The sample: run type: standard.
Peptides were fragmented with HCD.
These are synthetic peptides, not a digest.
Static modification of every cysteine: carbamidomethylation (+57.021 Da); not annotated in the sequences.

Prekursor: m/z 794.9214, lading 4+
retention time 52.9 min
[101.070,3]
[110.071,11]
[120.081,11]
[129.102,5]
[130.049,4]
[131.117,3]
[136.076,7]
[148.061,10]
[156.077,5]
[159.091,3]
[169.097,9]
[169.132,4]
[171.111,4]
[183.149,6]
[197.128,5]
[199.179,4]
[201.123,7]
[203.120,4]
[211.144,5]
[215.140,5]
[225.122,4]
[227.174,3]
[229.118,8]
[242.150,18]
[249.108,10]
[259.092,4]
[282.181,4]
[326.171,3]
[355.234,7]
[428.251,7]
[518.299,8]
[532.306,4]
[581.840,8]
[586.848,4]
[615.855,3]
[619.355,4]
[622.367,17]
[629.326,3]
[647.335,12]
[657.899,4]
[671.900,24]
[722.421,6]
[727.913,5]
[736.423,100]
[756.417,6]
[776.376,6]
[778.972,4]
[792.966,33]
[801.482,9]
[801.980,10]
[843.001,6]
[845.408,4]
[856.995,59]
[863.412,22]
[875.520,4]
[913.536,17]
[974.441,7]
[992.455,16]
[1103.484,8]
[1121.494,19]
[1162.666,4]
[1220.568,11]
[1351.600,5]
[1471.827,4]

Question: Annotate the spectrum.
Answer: y1 +E at 148.06, y2 +T at 249.11, y4 +RL at 518.30, y5 +E at 647.34, y6 +E at 776.38, y7 +S at 863.41, y8 +E at 992.46, y9 +E at 1121.49, y10 +V at 1220.57, y11 +M at 1351.60, b2 +LQ at 242.15, b3 +L at 355.23, b7 at 875.52, b10++ +PVT at 586.85, b11++ +A at 622.37, b12++ +V at 671.90, b13 +E at 1471.83, b13++ at 736.42, b14++ +I at 792.97, b15++ +Q at 857.00, b16++ +L at 913.54, y1-H2O at 130.05, y5-H2O at 629.33, y7-H2O at 845.41, y8-H2O at 974.44, y9-H2O at 1103.48, b2-NH3 at 225.12, b13-NH3++ at 727.91, int(PV-CO) at 169.13, int(AV) at 171.11, int(PV) at 197.13, int(LL-CO) at 199.18, int(VT) at 201.12, int(LT) at 215.14, int(LL) at 227.17, int(VE) at 229.12, int(EE) at 259.09, imm Q at 101.07, imm H at 110.07

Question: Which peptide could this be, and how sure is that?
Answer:
  LQLLNHRPVTAVEIQLMVEESEERLTE [99%]